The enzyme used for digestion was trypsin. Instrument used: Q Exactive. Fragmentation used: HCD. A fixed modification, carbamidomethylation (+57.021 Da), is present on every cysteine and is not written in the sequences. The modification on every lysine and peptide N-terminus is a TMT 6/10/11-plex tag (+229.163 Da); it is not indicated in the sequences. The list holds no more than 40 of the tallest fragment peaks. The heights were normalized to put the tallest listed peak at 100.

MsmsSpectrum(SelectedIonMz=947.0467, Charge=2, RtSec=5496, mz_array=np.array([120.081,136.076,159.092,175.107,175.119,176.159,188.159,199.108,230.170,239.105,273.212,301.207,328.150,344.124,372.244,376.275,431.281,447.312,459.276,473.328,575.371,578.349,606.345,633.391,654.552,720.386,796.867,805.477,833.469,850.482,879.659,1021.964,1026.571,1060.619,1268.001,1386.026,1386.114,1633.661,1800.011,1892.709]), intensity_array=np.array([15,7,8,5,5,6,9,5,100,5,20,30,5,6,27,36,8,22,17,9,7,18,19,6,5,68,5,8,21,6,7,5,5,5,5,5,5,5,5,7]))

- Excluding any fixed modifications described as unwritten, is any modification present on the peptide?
  No, nothing to report.

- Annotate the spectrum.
  376.275 y1 +K, 447.312 y2 +A, 575.371 y4 +GA, 850.482 y7 +SST, 1060.619 y9 +IP, 301.207 b1 +A, 372.244 b2 +A, 459.276 b3 +S, 606.345 b4 +F, 720.386 b5 +N, 833.469 b6 +I, 578.349 y10-H2O^2, 273.212 a1, 431.281 a3, 805.477 a6, 120.081 immonium F, 230.170 whole tag

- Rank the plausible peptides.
  AASFNIIPSSTGAAK - 99%

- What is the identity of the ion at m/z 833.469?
  m/z 833.469: b6, the first 6 residues (AASFNI), charge 1+.

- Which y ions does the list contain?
  y1, y2, y4, y7 and y9.

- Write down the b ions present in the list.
  b1, b2, b3, b4, b5 and b6.

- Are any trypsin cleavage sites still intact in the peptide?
  No missed cleavages.